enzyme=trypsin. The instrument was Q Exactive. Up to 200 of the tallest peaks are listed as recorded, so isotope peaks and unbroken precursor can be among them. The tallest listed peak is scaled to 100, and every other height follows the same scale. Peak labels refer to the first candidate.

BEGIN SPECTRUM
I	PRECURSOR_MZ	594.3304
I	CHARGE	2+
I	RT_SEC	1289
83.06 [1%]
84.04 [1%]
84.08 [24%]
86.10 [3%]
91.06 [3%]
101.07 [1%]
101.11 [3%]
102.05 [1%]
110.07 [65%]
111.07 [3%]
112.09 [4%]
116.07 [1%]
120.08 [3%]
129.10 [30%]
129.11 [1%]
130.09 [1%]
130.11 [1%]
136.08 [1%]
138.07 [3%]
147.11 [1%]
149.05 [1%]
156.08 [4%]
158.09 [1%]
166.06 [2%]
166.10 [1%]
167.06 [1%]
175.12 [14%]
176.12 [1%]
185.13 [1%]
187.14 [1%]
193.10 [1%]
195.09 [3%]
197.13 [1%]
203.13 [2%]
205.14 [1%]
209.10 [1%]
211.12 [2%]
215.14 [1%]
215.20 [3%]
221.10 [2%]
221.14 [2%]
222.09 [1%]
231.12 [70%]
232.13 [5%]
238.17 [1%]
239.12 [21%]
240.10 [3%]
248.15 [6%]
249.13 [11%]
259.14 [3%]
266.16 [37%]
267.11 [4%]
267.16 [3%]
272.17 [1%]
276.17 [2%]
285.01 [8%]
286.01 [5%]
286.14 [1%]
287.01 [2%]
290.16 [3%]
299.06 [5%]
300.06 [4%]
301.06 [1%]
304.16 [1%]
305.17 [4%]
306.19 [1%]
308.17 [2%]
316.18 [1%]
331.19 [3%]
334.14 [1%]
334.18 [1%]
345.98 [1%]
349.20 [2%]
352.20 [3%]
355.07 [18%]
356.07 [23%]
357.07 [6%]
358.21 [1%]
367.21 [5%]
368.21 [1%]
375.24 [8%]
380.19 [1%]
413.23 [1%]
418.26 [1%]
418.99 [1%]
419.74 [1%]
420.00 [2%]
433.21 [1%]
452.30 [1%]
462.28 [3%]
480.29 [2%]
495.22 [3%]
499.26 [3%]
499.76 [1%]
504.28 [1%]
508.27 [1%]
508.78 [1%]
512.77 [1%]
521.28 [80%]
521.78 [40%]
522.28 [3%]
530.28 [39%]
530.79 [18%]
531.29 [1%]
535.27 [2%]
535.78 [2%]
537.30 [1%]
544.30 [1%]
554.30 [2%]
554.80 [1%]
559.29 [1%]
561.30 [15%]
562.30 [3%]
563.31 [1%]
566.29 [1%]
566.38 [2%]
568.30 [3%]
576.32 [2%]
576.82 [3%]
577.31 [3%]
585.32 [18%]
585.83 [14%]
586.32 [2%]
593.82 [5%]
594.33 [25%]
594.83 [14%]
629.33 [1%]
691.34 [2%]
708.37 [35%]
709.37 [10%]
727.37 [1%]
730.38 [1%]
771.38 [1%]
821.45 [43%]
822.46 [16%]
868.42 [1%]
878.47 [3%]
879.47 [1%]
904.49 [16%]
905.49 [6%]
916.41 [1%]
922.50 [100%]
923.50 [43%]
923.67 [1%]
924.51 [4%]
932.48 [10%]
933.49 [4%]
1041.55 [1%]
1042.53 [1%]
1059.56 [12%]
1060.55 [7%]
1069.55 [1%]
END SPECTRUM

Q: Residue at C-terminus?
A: Arginine, i.e. R.

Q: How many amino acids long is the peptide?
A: It contains 10 residues.

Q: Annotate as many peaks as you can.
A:
- 84.04: E-H2O immonium
- 84.08: K-NH3 immonium
- 86.10: L/I immonium
- 101.11: a1
- 102.05: E immonium
- 110.07: H immonium
- 111.07: H immonium 13C
- 112.09: R-NH3 immonium
- 120.08: F immonium
- 129.11: R immonium
- 158.09: y1-NH3
- 175.12: y1
- 187.14: int. TI-CO
- 197.13: int. TI-H2O
- 211.12: int. HT-CO
- 215.14: int. TI
- 221.10: int. HT-H2O
- 238.17: a2
- 239.12: int. HT
- 248.15: b2-H2O
- 249.13: b2-NH3
- 259.14: y2-NH3
- 266.16: b2
- 267.16: b2 13C
- 276.17: y2
- 286.14: int. GEV
- 334.14: int. FGE
- 334.18: b6-NH3^2
- 349.20: b3-H2O
- 352.20: int. HTI
- 358.21: y3-NH3
- 367.21: b3
- 368.21: b3 13C
- 375.24: y3
- 433.21: int. FGEV
- 452.30: a4
- 462.28: b4-H2O
- 480.29: b4
- 499.26: int. HTIF
- 504.28: y4
- 521.28: y9-H2O^2
- 521.78: y9-H2O^2 13C
- 522.28: y9-H2O^2 13C2
- 530.28: y9^2
- 530.79: y9^2 13C
- 531.29: y9^2 13C2
- 561.30: y5
- 562.30: y5 13C
- 563.31: y5 13C2
- 585.32: p-H2O^2
- 585.83: p-H2O^2 13C
- 594.33: p^2
- 594.83: p^2 13C
- 691.34: y6-NH3
- 708.37: y6
- 709.37: y6 13C
- 821.45: y7
- 822.46: y7 13C
- 904.49: y8-H2O
- 905.49: y8-H2O 13C
- 922.50: y8
- 923.50: y8 13C
- 924.51: y8 13C2
- 1041.55: y9-H2O
- 1042.53: y9-NH3
- 1059.56: y9
- 1060.55: y9 13C

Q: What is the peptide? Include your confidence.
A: KHTIFGEVTR (secure, 99%)

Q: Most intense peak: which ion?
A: m/z: 922.50 | Ion: y8 | Description: the last 8 residues (TIFGEVTR), charge 1+

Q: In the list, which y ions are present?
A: y1, y2, y3, y4, y5, y6, y7, y8 and y9.

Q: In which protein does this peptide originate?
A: Peptidyl-prolyl cis-trans isomerase (fkpA, Q0RB00), residues 131 to 140.

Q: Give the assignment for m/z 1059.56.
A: m/z 1059.56 represents y9, namely the last 9 residues (HTIFGEVTR), charge 1+.